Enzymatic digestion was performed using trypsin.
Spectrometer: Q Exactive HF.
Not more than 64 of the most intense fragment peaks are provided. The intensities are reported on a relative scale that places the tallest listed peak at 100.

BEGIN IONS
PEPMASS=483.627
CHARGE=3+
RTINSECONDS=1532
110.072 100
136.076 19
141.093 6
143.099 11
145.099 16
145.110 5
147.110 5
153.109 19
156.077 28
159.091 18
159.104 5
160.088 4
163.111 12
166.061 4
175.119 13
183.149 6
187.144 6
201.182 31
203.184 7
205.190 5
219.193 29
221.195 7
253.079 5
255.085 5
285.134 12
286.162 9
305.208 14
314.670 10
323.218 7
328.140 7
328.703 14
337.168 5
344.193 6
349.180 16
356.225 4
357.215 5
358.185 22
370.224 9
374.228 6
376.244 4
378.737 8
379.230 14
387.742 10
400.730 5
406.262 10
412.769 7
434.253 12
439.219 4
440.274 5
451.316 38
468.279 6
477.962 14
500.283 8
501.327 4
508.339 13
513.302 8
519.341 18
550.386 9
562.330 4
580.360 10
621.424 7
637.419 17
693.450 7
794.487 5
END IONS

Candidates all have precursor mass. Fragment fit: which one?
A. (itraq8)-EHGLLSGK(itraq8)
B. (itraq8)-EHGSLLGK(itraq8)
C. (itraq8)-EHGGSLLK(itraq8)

The peptide is (itraq8)-EHGSLLGK(itraq8) (B).

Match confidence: firm, 99%
Ion assignments: 110.072 -> imm. H, 451.316 -> y1, 358.185 -> b4²⁺, 349.180 -> b4-H2O²⁺, 508.339 -> y2, 434.253 -> b1, 406.262 -> a1, 314.670 -> b3²⁺, 286.162 -> b2²⁺, 621.424 -> y3